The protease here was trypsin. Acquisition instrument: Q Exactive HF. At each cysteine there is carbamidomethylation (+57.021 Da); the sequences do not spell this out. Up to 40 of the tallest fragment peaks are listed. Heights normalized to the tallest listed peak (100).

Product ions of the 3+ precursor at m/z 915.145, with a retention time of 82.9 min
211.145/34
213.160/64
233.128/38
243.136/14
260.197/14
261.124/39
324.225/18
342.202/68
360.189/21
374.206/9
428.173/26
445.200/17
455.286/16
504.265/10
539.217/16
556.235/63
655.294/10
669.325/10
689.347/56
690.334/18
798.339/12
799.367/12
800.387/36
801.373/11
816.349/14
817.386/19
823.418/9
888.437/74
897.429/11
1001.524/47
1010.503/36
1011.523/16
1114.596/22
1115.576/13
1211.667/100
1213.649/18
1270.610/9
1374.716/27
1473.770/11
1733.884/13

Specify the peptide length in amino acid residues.
24 residues in total.

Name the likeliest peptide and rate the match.
VIELPSDQQPYVYPLLAQGQDELK, probability 99%

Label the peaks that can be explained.
211.145  internal-LP
213.160  b2
233.128  internal-PY-CO
260.197  y2
261.124  internal-PY
324.225  internal-PLL
342.202  b3
360.189  internal-PYV
374.206  internal-YPL
428.173  internal-PSDQ
455.286  b4
504.265  y4
556.235  internal-PSDQQ
689.347  y6
800.387  y7-NH3
888.437  y8
1001.524  y9
1010.503  b9
1114.596  y10
1211.667  y11
1270.610  b11
1374.716  y12
1473.770  y13
1733.884  y15

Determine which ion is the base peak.
At m/z 1211.667: y11, corresponding to the last 11 residues (PLLAQGQDELK), charge 1+.

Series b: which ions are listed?
b2, b3, b4, b9 and b11.

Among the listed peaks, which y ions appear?
y2, y4, y6, y8, y9, y10, y11, y12, y13 and y15.